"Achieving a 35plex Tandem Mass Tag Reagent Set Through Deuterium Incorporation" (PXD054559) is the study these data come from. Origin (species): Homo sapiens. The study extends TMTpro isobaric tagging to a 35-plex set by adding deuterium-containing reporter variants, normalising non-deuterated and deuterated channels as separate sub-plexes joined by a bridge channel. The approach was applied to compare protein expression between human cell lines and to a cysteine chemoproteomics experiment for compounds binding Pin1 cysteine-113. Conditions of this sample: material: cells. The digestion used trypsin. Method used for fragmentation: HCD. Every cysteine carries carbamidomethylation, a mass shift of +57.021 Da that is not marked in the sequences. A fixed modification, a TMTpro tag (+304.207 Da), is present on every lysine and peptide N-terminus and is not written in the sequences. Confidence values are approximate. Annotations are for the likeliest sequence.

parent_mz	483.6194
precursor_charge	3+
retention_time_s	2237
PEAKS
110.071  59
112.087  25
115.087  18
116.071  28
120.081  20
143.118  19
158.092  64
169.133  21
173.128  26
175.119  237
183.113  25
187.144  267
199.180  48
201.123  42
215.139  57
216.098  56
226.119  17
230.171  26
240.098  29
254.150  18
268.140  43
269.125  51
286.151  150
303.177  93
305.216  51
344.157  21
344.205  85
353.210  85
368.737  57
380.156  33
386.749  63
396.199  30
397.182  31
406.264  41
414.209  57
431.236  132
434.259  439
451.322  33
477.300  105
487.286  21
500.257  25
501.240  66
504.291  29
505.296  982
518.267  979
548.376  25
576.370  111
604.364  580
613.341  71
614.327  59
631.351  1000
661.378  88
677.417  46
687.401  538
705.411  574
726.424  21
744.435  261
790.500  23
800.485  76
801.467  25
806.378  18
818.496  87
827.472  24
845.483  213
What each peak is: 112.087 is Imm-R-NH3, 158.092 is y1-NH3, 173.128 is internal VT-CO, 175.119 is y1, 183.113 is internal VT-H2O, 187.144 is internal TI-CO, 201.123 is internal VT, 215.139 is internal TI, 216.098 is internal SQ, 286.151 is y2-NH3, 303.177 is y2, 305.216 is cleaved tag, 344.157 is internal SQQ, 406.264 is a1, 414.209 is y3-NH3, 431.236 is y3, 434.259 is b1, 477.300 is a2, 487.286 is b2-H2O, 500.257 is y4-H2O, 501.240 is y4-NH3, 505.296 is b2, 518.267 is y4, 576.370 is a3, 604.364 is b3, 613.341 is y5-H2O, 614.327 is y5-NH3, 631.351 is y5, 677.417 is a4, 687.401 is b4-H2O, 705.411 is b4, 726.424 is y6-H2O, 744.435 is y6, 790.500 is a5, 800.485 is b5-H2O, 818.496 is b5, 827.472 is y7-H2O, 845.483 is y7
Leading candidate: EAVTILSQQR
Conf.: almost certain, 99%
Modifications: only the fixed ones
Calculated mass: 1447.8319 Da
Precursor mass error: +3.1 ppm
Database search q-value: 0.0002
Protein match: Golgi-associated PDZ and coiled-coil motif-containing protein (GOPC, Q9HD26)
Protein positions: 351-360